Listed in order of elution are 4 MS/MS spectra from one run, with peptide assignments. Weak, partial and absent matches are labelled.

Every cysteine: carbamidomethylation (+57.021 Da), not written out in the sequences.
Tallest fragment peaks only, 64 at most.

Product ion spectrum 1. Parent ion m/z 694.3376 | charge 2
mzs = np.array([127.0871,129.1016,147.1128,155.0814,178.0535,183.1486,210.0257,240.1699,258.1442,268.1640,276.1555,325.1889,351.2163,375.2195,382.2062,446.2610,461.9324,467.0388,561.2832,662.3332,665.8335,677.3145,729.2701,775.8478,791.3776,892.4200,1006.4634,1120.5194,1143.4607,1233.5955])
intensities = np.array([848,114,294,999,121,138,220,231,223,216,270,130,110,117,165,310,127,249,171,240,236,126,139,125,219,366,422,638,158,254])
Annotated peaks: no ion series assigned
Candidate: unassigned

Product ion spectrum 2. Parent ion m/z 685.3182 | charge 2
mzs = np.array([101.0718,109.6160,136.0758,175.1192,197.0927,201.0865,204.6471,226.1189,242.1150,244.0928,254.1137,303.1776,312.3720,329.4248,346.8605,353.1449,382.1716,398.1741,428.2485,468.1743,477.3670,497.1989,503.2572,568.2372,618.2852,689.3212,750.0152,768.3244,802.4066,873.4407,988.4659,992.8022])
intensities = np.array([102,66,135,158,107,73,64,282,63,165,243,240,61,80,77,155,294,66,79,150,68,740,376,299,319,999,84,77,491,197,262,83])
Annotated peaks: no ion series assigned
Candidate: unassigned

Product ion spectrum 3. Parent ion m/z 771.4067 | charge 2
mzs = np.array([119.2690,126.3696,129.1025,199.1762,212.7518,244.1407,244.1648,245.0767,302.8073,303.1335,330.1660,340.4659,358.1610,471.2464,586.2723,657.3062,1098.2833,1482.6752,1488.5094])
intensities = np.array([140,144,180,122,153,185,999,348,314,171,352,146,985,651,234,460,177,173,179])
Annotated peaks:
129.1025 → y(1)-H2O
244.1648 → y(2)
245.0767 → b(2)
330.1660 → a(3)
358.1610 → b(3)
471.2464 → b(4)
586.2723 → b(5)
657.3062 → b(6)
Candidate: [Formyl]-SELIDAIAASADIPK [about even, 40%]

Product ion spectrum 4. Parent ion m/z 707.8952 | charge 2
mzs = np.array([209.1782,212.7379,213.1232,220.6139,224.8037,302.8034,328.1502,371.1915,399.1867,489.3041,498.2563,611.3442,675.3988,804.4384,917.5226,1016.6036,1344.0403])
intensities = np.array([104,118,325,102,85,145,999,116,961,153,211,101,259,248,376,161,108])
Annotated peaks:
213.1232 → b(2)
328.1502 → b(3)
371.1915 → a(4)
399.1867 → b(4)
489.3041 → y(5)
498.2563 → b(5)
611.3442 → b(6)
675.3988 → y(7)
804.4384 → y(8)
917.5226 → y(9)
1016.6036 → y(10)
Candidate: [Formyl]-ALDAVIESVTGALK [highly likely, 90%]

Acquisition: The enzyme used for digestion was trypsin.